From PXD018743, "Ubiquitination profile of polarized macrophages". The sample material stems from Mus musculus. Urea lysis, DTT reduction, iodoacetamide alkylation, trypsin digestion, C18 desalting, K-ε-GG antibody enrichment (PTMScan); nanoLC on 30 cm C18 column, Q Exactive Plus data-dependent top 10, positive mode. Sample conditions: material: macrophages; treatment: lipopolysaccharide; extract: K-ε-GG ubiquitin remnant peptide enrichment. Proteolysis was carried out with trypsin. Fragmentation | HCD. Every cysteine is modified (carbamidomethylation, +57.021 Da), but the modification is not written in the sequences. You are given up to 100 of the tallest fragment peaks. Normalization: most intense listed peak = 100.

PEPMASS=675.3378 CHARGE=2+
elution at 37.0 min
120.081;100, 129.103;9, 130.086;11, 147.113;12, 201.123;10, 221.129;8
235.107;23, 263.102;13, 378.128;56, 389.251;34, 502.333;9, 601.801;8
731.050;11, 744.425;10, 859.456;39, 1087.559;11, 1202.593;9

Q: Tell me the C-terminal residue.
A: Lysine, i.e. K.

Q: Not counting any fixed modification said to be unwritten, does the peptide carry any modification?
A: Affirmative: a diglycine remnant of ubiquitin on K9.

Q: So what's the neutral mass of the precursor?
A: 1348.661 Da, obtained as 2 × (m/z − 1.00728).

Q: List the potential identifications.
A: FDDLDNQIK[+114.0429]K
Conf.: very high, 99%
Competing matches: n/a

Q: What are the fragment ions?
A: 147.113 y1 +K, 389.251 y2 +K[+114.0429], 502.333 y3 +I, 744.425 y5 +NQ, 859.456 y6 +D, 1087.559 y8 +DL, 1202.593 y9 +D, 601.801 y9++, 263.102 b2 +FD, 378.128 b3 +D, 129.103 y1-H2O, 130.086 y1-NH3, 235.107 a2, 120.081 imm. F

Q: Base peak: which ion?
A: m/z 120.081 is imm. F: the immonium ion of phenylalanine.

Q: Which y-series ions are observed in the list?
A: y1, y2, y3, y5, y6, y8 and y9.

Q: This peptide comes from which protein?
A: Cyclin-dependent kinase 1 (Cdk1, P11440), residues 287 to 296; it is shared, with other genes numbering 1.